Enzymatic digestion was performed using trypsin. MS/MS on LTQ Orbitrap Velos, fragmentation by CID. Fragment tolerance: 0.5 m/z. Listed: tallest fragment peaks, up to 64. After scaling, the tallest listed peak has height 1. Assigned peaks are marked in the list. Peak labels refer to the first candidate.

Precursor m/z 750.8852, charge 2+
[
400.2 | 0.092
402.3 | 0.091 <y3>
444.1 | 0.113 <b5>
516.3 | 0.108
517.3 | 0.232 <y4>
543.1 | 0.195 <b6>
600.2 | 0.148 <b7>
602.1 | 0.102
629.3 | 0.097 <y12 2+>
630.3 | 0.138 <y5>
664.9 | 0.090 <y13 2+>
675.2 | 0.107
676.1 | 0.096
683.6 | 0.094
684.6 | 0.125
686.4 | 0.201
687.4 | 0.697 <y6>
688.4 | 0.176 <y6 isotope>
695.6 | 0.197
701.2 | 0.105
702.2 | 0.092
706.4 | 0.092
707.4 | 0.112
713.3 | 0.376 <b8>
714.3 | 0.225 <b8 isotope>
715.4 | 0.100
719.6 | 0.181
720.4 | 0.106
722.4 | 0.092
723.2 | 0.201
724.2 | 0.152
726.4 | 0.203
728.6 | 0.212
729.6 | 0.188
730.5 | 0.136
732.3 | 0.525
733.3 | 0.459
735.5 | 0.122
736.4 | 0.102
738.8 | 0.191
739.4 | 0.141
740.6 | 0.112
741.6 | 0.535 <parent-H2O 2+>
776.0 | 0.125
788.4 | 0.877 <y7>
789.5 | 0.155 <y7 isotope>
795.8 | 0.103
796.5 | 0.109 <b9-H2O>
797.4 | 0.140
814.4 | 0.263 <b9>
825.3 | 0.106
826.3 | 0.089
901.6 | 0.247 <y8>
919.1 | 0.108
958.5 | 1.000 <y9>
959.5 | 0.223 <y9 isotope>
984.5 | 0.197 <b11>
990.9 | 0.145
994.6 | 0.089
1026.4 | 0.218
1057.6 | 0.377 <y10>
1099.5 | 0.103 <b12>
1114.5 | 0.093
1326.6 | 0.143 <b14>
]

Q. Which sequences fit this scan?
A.
1) DGAAEVGITGLDQVR: 99%

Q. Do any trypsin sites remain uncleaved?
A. No missed sites.

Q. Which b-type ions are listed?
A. b5, b6, b7, b8, b9, b11, b12 and b14.

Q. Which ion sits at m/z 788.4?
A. m/z 788.4 represents y7, namely the last 7 residues (TGLDQVR), charge 1+.

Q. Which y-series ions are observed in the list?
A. y3, y4, y5, y6, y7, y8, y9, y10, y12 and y13.